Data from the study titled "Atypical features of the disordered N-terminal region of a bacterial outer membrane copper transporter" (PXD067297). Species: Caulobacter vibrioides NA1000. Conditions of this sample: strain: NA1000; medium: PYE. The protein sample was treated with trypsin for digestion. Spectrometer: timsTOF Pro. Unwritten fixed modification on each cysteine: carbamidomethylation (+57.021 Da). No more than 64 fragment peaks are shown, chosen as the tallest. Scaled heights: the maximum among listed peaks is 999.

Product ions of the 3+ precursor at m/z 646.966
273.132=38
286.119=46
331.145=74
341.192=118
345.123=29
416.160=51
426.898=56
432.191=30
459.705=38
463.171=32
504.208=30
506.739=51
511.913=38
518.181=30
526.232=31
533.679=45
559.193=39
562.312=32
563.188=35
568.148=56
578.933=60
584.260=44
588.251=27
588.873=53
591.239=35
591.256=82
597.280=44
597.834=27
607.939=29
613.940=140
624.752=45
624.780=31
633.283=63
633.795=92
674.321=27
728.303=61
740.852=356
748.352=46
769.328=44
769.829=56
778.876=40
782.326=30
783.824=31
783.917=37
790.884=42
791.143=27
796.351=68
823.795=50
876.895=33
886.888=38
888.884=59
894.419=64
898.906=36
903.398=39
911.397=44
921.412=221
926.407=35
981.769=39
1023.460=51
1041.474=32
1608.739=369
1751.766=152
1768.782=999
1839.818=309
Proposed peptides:
#1 VACETLSHFFQDYHGK	90%
Modifications: only the fixed ones | Molecular formula: C87H123N23O26S | Explained intensity: 51% | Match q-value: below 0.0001 | Protein match: Phenylpropionate dioxygenase ferredoxin reductase subunit (CCNA_03640, A0A0H3CFH7) | Taxon: Caulobacter vibrioides | Order taken from the database: E4-L6, S7-H8, F10-Y13, H14-K16
Annotation: 1768.782 = y14; 1608.739 = y13; 1839.818 = y15; 1751.766 = y14-NH3; 613.940 = y15³⁺; 341.192 = y3; 331.145 = b3; 796.351 = y13-NH3²⁺; 894.419 = y7; 633.283 = y10²⁺; 416.160 = internal DYH; 1023.460 = y8-H2O; 911.397 = y15-H2O²⁺; 1041.474 = y8; 624.780 = y10-NH3²⁺; 674.321 = b6